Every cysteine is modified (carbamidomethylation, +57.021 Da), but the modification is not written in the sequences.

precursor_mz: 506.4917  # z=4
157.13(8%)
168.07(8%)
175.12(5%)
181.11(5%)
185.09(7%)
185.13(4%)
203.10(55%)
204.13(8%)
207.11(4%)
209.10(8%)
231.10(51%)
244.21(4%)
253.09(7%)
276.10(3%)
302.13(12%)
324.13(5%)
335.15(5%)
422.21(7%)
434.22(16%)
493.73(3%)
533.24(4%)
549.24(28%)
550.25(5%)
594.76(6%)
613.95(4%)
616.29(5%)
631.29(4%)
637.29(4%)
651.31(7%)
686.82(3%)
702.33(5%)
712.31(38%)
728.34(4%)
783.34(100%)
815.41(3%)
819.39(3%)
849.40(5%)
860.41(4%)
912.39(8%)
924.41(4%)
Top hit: IAHDHGALFHSDATQAM(ox)GK (strong)
Precursor error: -0.0 ppm
Intensity explained: 16%
Species: Entamoeba histolytica
Order not shown by the fragments: H3-G6, F9-H10, S11-A13, A16-M17, G18-K19
Explained peaks: 204.13 = y2, 422.21 = y4, 550.25 = y5, 651.31 = y6, 924.41 = y9, 637.29 = y18^3, 185.13 = b2, 631.29 = b6, 702.33 = b7, 815.41 = b8, 686.82 = b13^2, 533.24 = y5-NH3, 860.41 = y9-CH4SO, 728.34 = b14-H2O^2, 157.13 = a2
Likely also present: TEAYDVCR, charge 2, m/z 507.22; its peaks: 175.12 = y1, 231.10 = b2, 302.13 = b3, 335.15 = y2, 434.22 = y3, 549.24 = y4, 712.31 = y5, 783.34 = y6, 912.39 = y7

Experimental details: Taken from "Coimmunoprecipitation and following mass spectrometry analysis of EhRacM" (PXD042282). Organism of origin: Entamoeba histolytica HM-1:IMSS. The sample: strain: HM-1:IMSS; material: trophozoites; genotype: HA-EhRacM overexpression; treatment: DSP crosslinking; medium: BIS medium; extract: anti-HA co-immunoprecipitation eluate. Enzyme used for proteolysis: trypsin. Measured on Orbitrap Fusion Lumos.